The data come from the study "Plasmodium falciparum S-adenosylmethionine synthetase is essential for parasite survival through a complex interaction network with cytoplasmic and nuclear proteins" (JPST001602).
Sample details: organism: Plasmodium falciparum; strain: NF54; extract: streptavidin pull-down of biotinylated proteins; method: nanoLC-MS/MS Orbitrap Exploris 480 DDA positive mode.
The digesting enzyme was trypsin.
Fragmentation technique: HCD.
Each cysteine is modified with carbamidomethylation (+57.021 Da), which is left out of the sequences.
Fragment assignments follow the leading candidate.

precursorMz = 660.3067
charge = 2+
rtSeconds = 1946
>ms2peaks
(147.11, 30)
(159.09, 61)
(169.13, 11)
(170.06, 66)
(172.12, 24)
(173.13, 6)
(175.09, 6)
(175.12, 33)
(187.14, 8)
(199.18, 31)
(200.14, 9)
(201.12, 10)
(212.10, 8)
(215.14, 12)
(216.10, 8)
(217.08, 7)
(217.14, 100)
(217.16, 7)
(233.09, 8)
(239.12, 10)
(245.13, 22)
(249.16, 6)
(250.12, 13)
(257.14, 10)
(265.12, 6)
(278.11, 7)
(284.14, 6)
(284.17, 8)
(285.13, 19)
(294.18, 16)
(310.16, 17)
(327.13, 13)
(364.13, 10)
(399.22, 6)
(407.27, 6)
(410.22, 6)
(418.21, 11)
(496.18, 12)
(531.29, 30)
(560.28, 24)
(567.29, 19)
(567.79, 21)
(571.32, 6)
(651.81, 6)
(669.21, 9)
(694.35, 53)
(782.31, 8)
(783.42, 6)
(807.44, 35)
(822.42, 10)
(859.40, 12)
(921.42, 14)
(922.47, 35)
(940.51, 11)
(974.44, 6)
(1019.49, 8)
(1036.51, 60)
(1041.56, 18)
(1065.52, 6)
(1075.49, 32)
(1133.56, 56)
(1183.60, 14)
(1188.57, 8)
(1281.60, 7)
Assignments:
ion	m/z
y1	147.11
y2	294.18
y3	407.27
y6	859.40
y7	974.44
y8	1075.49
y9	1188.57
b2	245.13
a2	217.14
Possible identities:
1. MITDYCEIFK - probable
PTMs: only the fixed ones; Molecular formula: C59H90N12O18S2; Calculated monoisotopic mass: 1318.5937 Da; Precursor error: +3.9 ppm; Explained intensity: 20%; Bonds covered: 7 of 9